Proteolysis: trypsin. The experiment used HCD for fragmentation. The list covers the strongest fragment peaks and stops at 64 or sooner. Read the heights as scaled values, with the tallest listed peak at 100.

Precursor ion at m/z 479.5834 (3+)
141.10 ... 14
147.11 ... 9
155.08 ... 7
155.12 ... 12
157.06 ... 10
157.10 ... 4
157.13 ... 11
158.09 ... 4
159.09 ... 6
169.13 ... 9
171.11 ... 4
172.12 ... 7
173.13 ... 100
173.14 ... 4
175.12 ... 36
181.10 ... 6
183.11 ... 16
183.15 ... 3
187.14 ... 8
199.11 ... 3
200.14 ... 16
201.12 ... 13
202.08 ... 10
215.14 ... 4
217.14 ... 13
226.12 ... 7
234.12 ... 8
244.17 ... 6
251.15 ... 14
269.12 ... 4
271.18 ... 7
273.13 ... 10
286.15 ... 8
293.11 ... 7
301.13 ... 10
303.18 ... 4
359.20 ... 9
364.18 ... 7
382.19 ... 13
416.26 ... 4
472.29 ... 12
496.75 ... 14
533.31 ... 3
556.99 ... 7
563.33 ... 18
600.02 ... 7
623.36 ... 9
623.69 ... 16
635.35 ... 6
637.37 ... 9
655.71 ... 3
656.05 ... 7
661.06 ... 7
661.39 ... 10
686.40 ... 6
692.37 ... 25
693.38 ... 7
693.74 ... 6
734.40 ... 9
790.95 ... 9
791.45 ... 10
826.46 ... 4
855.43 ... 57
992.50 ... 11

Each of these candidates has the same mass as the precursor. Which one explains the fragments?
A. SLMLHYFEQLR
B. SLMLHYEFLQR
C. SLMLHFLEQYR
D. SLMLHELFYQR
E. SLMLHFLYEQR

The peptide is SLMLHYEFLQR (B). Compare the matched b and y ions: 7 for A, 9 for B, 5 for C, 6 for D and 6 for E.

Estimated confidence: firm
Fragment matches: 175.12: y1 | 303.18: y2 | 416.26: y3 | 563.33: y4 | 692.37: y5 | 855.43: y6 | 992.50: y7 | 496.75: y7++ | 201.12: b2 | 158.09: y1-NH3 | 286.15: y2-NH3 | 183.11: b2-H2O | 364.18: b6-H2O++ | 173.13: a2 | 251.15: int(LH) | 273.13: int(HY-CO) | 293.11: int(YE) | 301.13: int(HY) | 382.19: int(MLH)